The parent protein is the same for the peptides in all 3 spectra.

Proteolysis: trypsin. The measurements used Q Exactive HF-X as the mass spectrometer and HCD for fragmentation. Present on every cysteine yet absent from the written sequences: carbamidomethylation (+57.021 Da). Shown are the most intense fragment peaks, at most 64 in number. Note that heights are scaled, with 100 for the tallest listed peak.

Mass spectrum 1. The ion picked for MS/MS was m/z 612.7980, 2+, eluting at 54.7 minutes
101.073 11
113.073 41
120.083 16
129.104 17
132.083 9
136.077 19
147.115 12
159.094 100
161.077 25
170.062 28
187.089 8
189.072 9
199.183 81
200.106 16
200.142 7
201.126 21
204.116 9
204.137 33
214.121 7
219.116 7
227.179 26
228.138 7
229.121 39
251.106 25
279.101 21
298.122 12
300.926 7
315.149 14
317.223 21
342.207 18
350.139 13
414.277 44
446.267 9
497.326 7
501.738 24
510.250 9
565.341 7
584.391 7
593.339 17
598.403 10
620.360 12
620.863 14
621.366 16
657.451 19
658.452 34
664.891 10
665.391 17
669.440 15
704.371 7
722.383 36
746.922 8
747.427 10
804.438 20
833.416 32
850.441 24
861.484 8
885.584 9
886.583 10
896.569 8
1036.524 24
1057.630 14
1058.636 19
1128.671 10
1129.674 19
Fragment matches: {"Imm-Q": 101.073, "Imm-F": 120.083, "y1-H2O": 129.104, "y1": 147.115, "Imm-W": 159.094, "a2": 161.077, "b2": 189.072, "y2": 204.137, "y3": 317.223, "y4": 446.267, "y8-NH3++": 510.250, "y5": 593.339, "y6-H2O": 704.371, "y6": 722.383, "y7-NH3": 833.416, "y7": 850.441, "y8": 1036.524}
Proposed sequence: GMWQEFELGK
Estimated confidence: 0.99

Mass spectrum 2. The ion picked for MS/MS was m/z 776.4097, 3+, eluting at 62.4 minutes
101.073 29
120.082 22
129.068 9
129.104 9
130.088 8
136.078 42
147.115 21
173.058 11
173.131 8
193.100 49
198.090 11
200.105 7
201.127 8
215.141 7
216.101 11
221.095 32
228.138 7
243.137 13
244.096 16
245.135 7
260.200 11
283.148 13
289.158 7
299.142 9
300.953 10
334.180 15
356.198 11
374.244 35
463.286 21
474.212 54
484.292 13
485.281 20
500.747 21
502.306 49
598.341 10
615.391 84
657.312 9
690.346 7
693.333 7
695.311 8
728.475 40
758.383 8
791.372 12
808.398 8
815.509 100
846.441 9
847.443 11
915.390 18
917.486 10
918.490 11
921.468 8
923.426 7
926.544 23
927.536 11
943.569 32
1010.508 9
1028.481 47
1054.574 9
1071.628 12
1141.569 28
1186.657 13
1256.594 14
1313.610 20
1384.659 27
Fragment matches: {"Imm-Q": 101.073, "internal GA": 129.068, "y1-H2O": 129.104, "y1-NH3": 130.088, "Imm-Y": 136.078, "y1": 147.115, "internal DG": 173.058, "internal SL-CO": 173.131, "a2": 193.100, "internal QS-H2O": 198.090, "internal AQ": 200.105, "internal SL": 201.127, "internal LE-CO": 215.141, "internal QS": 216.101, "b2": 221.095, "internal NL": 228.138, "internal LE": 243.137, "internal DGA": 244.096, "y2": 260.200, "b3": 334.180, "internal IQN": 356.198, "y3": 374.244, "y8-H2O++": 463.286, "y4-H2O": 484.292, "y4-NH3": 485.281, "y4": 502.306, "y5": 615.391, "b12++": 657.312, "y6": 728.475, "b15-H2O++": 791.372, "y7": 815.509, "b8": 915.390, "y8-NH3": 926.544, "y8": 943.569, "b9": 1028.481, "y10": 1071.628, "b10": 1141.569, "y11": 1186.657, "b11": 1256.594, "b12": 1313.610, "b13": 1384.659}
Proposed sequence: GYLEEGHELIDGAQSLIQNLK
Estimated confidence: 0.99

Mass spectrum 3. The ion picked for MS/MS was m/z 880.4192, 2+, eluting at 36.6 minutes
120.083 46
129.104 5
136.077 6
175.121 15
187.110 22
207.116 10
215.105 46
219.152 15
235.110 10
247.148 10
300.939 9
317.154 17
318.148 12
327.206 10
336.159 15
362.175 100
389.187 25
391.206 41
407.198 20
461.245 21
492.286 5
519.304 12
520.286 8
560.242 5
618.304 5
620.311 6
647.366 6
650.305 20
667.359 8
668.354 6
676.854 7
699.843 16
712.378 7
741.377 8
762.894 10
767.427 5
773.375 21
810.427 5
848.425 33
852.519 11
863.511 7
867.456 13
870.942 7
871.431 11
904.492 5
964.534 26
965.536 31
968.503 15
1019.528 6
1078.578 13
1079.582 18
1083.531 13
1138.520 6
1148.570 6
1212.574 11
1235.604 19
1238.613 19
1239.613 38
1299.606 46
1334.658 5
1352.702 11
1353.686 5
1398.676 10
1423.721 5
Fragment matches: {"Imm-F": 120.083, "y1-H2O": 129.104, "Imm-Y": 136.077, "a2": 187.110, "b2": 215.105, "internal VF-CO": 219.152, "internal VF": 247.148, "y3-CH4SO": 327.206, "b3": 362.175, "y3": 391.206, "b4": 461.245, "y4": 519.304, "y11-CH4SO++": 618.304, "y5": 647.366, "y11++": 650.305, "y12++": 699.843, "y13-CH4SO++": 741.377, "y13++": 773.375, "y6": 810.427, "p-CH4SO++": 848.425, "y7": 867.456, "p-H2O++": 871.431, "y8": 968.503, "y9-CH4SO": 1019.528, "y9": 1083.531, "y10-CH4SO": 1148.570, "y10": 1212.574, "y11-CH4SO": 1235.604, "y11": 1299.606, "y12": 1398.676}
Proposed sequence: DVFVSEDTGYQKPM(ox)K
Estimated confidence: 0.90
Likely interfering peptide: AYTAICNPTVNSYKR, 2+, precursor 879.45. Ions: y1 175.121, b2 235.110, b3 336.159, b4 407.198, b5 520.286, y5 667.359, y8 964.534, y9 1078.578, y10 1238.613

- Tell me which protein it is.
  YjjG family noncanonical pyrimidine nucleotidase (RAK27_01575, A0AAW9JPT9, Carnobacterium maltaromaticum).

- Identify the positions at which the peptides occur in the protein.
  GMWQEFELGK (51-60), GYLEEGHELIDGAQSLIQNLK (93-113), DVFVSEDTGYQKPMK (144-158).

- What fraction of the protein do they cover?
  20% of the sequence (46 out of 228 residues).